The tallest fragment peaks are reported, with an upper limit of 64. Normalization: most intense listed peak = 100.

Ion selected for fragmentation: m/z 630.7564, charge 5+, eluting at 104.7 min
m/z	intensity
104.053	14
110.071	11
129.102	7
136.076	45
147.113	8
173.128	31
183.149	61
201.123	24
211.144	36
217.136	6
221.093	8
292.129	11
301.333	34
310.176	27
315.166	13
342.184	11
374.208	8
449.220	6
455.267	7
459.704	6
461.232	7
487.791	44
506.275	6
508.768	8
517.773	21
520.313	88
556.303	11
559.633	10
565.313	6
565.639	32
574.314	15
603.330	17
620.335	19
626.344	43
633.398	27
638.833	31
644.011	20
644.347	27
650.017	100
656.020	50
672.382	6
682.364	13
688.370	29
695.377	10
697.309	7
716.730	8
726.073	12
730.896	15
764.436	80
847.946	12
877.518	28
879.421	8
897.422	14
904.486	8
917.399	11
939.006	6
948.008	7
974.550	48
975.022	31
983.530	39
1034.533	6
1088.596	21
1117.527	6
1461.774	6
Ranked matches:
- EALHERANLLEIAPHLSAPLPIMLPLYK - 0.99
PTMs: none | Intensity explained: 68% | Bonds covered: 18 of 27 | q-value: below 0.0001 | Protein's organism: Mus musculus | Observed mass: 3148.746 Da | Order not shown by the fragments: E1-N8, P14-H15, P25-L26
Interpreted peaks:
- 147.113: y1
- 310.176: y2
- 520.313: y4
- 633.398: y5
- 764.436: y6
- 877.518: y7
- 487.791: y8^2+
- 461.232: b8^2+
- 1034.533: b9
- 517.773: b9^2+
- 574.314: b10^2+
- 638.833: b11^2+
- 695.377: b12^2+
- 730.896: b13^2+
- 847.946: b15^2+
- 565.639: b15^3+
- 904.486: b16^2+
- 603.330: b16^3+
- 948.008: b17^2+
- 983.530: b18^2+
- 656.020: b18^3+
- 688.370: b19^3+
- 1088.596: b20^2+
- 726.073: b20^3+
- 129.102: y1-H2O
- 374.208: y6-NH3^2+
- 508.768: b9-H2O^2+
- 565.313: b10-H2O^2+
- 939.006: b17-H2O^2+
- 975.022: b18-NH3^2+
- 173.128: internal LS-CO
- 183.149: internal PL-CO
- 201.123: internal LS
- 211.144: internal PL
- 342.184: internal PIM
- 455.267: internal LPIM
- 506.275: internal PHLSA
- 104.053: Imm-M
- 110.071: Imm-H
- 136.076: Imm-Y

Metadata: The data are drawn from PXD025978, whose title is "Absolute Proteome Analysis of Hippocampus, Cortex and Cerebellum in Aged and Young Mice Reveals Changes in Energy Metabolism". The biological source of the sample is Mus musculus. The sample: strain: C57BL/10J; extract: SDS lysate, MED FASP LysC and trypsin digest. Digestion of the proteins employed trypsin. Mass spectrometer Q Exactive HF, fragmentation HCD.